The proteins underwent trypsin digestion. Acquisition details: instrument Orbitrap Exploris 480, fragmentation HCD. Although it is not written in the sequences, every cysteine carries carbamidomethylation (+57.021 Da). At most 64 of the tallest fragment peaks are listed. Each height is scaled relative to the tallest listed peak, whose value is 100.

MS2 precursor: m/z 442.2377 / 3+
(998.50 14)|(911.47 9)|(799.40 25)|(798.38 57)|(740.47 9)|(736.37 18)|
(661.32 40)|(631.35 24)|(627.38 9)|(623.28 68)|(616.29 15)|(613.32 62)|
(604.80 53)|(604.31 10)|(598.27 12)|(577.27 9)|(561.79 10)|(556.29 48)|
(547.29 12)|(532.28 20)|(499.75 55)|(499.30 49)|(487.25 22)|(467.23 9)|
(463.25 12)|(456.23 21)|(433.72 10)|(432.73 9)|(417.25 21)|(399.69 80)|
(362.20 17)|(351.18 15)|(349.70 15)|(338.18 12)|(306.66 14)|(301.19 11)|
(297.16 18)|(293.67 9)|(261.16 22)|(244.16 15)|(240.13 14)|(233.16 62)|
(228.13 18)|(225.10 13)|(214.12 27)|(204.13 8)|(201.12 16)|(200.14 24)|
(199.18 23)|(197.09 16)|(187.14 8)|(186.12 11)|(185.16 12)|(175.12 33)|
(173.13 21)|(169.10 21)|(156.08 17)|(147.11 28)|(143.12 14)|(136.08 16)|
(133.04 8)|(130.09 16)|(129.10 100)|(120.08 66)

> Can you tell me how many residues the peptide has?
The peptide has 11 residues.

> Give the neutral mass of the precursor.
1323.691 Da, where the mass equals 3 times (m/z − 1.00728).

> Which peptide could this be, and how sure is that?
VNLSIHEDKNR (99%)

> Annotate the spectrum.
y1+: 175.12
a2+: 186.12
b2-NH3+: 197.09
b2+: 214.12
internal SIH: 338.18
y6++: 399.69
y3+: 417.25
y7++: 456.23
y8++: 499.75
y4+: 532.28
y9-H2O++: 547.29
y9++: 556.29
y10-H2O++: 604.31
y10-NH3++: 604.80
y10++: 613.32
y5+: 661.32
y6+: 798.38
y7+: 911.47
y8+: 998.50

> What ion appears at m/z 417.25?
For m/z 417.25, the assignment is y3+: the last 3 residues (KNR), charge 1+.

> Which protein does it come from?
Kinesin heavy chain (unc-116, P34540), residues 154 to 164.

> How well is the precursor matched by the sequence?
Theoretical m/z = 442.2371, thus error = +1.3 ppm.